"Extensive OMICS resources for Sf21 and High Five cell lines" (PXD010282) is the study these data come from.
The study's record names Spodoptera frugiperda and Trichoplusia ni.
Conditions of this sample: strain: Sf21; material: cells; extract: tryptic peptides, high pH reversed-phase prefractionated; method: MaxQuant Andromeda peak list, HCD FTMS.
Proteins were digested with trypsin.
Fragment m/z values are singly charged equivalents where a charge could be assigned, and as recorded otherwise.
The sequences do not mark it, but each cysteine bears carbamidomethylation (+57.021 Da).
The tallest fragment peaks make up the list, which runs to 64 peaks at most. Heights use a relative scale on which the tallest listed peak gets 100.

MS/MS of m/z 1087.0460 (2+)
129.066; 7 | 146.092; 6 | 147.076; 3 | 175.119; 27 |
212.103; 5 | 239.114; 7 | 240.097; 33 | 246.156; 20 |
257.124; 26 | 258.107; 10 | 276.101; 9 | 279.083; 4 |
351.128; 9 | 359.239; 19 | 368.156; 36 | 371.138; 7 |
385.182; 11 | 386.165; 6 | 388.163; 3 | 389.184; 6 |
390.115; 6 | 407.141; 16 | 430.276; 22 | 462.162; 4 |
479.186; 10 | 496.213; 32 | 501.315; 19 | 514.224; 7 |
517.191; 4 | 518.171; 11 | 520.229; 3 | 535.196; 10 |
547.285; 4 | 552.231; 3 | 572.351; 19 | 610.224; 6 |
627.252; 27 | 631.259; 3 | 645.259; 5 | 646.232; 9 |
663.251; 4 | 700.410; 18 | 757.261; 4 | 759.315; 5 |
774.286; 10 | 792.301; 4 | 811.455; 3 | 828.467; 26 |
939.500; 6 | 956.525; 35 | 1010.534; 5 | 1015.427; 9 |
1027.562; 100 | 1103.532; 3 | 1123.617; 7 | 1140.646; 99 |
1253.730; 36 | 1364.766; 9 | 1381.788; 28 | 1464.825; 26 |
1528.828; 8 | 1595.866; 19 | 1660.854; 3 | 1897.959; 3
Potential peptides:
* EQQQMM[Oxidation]QIIAQQQAAALAR [almost certain, 99%]
PTMs: oxidation on M6
Error: -0.2 ppm
Explained intensity: 86%
Cleavages seen: 17 of 18
Neutral mass: 2172.077 Da
Residues whose order the peaks leave open: E1-Q2
Ion assignments:
y10	1027.562
y11	1140.646
y12	1253.730
b3-H2O	368.156
y9	956.525
b2-H2O	240.097
b4-H2O	496.213
y13	1381.788
y1	175.119
b5-H2O	627.252
y14-CH4SO	1464.825
int QQ	257.124
y8	828.467
y4	430.276
y2	246.156
y15-CH4SO	1595.866
y6	572.351
y5	501.315
y3	359.239
y7	700.410
int QMM[Oxidation]	407.141
int QQQ	385.182
b6-H2O	774.286
b2	258.107
int QQMM[Oxidation]	535.196
int M[Oxidation]Q	276.101
y13-NH3	1364.766
b8-H2O	1015.427
y14	1528.828
b4	514.224
y11-NH3	1123.617
int M[Oxidation]QI	389.184
y9-NH3	939.500
b3	386.165
y10-NH3	1010.534
b5	645.259
int MM[Oxidation]	279.083
b6	792.301
int MM[Oxidation]QI	520.229
int QQM	388.163